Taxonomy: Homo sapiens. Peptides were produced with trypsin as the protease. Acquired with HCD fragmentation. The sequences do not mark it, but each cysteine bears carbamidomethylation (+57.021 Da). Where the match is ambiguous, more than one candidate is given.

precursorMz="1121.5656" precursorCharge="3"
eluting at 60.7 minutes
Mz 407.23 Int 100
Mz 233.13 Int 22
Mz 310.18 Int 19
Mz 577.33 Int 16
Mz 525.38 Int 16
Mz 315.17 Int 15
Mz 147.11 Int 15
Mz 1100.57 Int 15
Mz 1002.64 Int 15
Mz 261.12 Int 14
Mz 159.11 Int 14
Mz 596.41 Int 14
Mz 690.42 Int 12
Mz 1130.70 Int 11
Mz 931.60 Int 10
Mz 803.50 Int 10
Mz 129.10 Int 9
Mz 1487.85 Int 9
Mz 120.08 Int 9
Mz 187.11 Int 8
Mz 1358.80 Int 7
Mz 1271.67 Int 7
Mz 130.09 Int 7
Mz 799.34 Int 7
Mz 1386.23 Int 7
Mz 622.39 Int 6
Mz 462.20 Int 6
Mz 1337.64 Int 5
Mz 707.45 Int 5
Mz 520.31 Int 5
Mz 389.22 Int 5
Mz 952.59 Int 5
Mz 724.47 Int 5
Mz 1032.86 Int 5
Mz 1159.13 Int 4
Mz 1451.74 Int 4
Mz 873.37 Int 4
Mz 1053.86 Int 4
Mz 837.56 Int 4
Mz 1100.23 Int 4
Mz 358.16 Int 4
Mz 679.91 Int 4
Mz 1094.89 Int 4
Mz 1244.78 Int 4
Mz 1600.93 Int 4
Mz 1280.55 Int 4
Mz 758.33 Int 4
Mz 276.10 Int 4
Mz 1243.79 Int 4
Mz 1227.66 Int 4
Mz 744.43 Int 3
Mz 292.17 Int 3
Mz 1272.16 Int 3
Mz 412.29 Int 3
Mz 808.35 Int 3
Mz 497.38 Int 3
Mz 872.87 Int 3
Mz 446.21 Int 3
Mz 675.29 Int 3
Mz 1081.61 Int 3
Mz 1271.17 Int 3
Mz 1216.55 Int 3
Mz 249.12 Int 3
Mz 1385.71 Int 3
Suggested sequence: SVQMM[Oxidation]TQSHSFSFTFLEDLQAKILGIPYK
Estimated probability: 0.50
Competing matches: SVQM[Oxidation]MTQSHSFSFTFLEDLQAKILGIPYK (prob. 0.45)
Protein match: Serpin B13 (SERPINB13, Q9UIV8)
Residues: 210-238
Taxon: Homo sapiens
Precursor neutral mass: 3361.675 Da
Peak assignments (best match): {"y3": 407.23, "int(PY-CO)": 233.13, "y2": 310.18, "y5": 577.33, "b3": 315.17, "y1": 147.11, "precursor-CH4SO^3 M+1": 1100.57, "y9": 1002.64, "int(PY)": 261.12, "a2": 159.11, "y6": 690.42, "y10": 1130.70, "y8": 931.60, "y7": 803.50, "y1-H2O": 129.10, "y13": 1487.85, "F immonium": 120.08, "b2": 187.11, "y12": 1358.80, "y22^2 M+1": 1271.67, "y1-NH3": 130.09, "b14-H2O^2": 799.34, "y11^2": 622.39, "y4": 520.31, "y3-H2O": 389.22, "y20^2": 1159.13, "b15-NH3^2": 873.37, "precursor-CH4SO^3": 1100.23, "int(LED)": 358.16, "y12^2": 679.91, "y11 M+1": 1244.78, "y14": 1600.93, "b11": 1280.55, "y11": 1243.79, "y21^2": 1227.66, "y13^2": 744.43, "y2-H2O": 292.17, "int(KILG)": 412.29, "b14^2": 808.35, "b15-H2O^2": 872.87, "b4": 446.21, "b12-H2O^2": 675.29, "y22^2": 1271.17, "b21^2": 1216.55, "int(FT)": 249.12}